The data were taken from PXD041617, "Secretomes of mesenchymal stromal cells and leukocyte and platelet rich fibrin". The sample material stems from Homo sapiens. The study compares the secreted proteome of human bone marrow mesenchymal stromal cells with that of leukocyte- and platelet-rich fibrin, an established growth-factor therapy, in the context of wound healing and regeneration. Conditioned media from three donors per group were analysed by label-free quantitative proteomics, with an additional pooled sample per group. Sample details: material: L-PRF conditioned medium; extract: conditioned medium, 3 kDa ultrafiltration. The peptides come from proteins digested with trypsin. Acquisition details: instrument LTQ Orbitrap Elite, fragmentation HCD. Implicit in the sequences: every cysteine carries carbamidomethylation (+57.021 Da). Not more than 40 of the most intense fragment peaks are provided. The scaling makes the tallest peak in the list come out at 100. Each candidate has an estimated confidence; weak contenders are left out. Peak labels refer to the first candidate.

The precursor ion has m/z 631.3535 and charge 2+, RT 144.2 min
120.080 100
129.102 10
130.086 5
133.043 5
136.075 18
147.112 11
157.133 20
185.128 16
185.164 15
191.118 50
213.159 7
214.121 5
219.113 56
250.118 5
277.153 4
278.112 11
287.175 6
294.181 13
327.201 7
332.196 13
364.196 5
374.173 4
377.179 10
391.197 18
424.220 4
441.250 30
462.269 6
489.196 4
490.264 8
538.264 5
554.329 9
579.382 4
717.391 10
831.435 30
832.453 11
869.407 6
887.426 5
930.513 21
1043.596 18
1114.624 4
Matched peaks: y1 147.112 | y2 294.181 | y3 441.250 | y4 554.329 | y5 717.391 | y6 831.435 | y7 930.513 | y8 1043.596 | y9 1114.624 | b2 219.113 | b3 332.196 | y1-H2O 129.102 | y1-NH3 130.086 | y2-NH3 277.153 | y3-NH3 424.220 | a2 191.118 | internal-AL-CO 157.133 | internal-AL 185.128 | internal-LV-CO 185.164 | internal-LV 213.159 | internal-NY-CO 250.118 | internal-NY 278.112 | internal-LVN 327.201 | internal-VNY 377.179 | internal-NYI 391.197 | internal-LVNY 490.264 | internal-NYIF 538.264 | Imm-F 120.080 | Imm-Y 136.075
Candidate sequences:
1. FALVNYIFFK [99%]
PTMs: none | Chemical formula: C66H92N12O13 | Monoisotopic mass: 1260.6907 Da | Precursor mass error: +1.4 ppm | Intensity explained: 89% | Cleavages seen: 9 of 9 | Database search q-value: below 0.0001 | Neutral mass: 1260.692 Da | Order taken from the database: none